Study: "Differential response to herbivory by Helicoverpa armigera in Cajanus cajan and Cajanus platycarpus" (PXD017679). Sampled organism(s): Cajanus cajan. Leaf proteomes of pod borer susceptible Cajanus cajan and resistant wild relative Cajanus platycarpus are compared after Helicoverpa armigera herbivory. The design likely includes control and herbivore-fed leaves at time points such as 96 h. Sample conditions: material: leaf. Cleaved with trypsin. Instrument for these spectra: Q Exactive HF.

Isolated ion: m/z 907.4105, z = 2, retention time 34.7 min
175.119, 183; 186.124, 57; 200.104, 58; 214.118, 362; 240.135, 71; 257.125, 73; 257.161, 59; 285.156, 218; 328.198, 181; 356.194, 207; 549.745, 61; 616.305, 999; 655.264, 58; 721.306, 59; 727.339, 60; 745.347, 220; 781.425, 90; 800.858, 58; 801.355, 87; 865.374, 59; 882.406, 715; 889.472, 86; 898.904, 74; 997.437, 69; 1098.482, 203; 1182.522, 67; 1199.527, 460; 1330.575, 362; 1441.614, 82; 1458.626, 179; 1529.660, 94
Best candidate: GGVAAQMTTDHEPNTER
Reliability: 0.99
Formula: C72H116N24O29S | Matched intensity: 92% | Cleavages seen: 11 of 16 | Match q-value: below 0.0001 | Observed mass: 1812.806 Da
Peak annotations:
| m/z | ion |
|---|---|
| 616.31 | y5+ |
| 882.41 | y7+ |
| 1199.53 | y10+ |
| 214.12 | b3+ |
| 1330.58 | y11+ |
| 745.35 | y6+ |
| 285.16 | b4+ |
| 356.19 | b5+ |
| 1098.48 | y9+ |
| 175.12 | y1+ |
| 328.20 | a5+ |
| 1458.63 | y12+ |
| 1529.66 | y13+ |
| 801.36 | y14++ M+1 |
| 1441.61 | y12-NH3+ |
| 898.90 | parent-NH3++ |
| 997.44 | y8+ |
| 549.75 | y9++ |
| 727.34 | y6-H2O+ |
| 721.31 | y12-NH3++ |
| 865.37 | y7-NH3+ |
| 257.16 | a4+ |
| 200.10 | int(AQ) |
| 800.86 | y14++ |
| 186.12 | a3+ |